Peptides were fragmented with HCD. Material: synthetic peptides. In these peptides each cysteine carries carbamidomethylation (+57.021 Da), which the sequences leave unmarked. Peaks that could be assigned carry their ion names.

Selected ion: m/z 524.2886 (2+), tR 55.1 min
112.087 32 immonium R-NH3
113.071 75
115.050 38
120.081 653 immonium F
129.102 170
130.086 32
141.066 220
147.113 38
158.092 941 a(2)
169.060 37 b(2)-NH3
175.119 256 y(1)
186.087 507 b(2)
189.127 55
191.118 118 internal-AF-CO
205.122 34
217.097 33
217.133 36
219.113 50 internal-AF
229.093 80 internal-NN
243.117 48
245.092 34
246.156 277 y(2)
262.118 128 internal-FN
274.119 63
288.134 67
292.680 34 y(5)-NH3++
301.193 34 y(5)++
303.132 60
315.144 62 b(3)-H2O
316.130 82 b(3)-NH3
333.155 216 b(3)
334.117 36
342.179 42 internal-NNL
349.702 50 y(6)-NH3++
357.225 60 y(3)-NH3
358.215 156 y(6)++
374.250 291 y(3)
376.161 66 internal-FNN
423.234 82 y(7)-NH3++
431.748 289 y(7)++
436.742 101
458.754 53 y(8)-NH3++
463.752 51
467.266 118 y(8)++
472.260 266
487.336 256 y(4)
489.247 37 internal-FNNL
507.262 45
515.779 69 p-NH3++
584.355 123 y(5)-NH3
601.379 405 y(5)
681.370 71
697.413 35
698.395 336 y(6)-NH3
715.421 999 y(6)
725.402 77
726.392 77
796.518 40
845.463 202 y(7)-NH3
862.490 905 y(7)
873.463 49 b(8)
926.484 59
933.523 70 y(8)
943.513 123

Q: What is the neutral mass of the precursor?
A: 1046.563 Da, found by subtracting 1.00728 from the m/z and multiplying the difference by 2.

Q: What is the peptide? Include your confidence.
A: NAFNNLKAR
Posterior probability: 0.99

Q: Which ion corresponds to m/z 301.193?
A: You are looking at y(5)++ at m/z 301.193, which corresponds to the last 5 residues (NLKAR), charge 2+.

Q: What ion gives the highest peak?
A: The m/z 715.421 peak is y(6), meaning the last 6 residues (NNLKAR), charge 1+.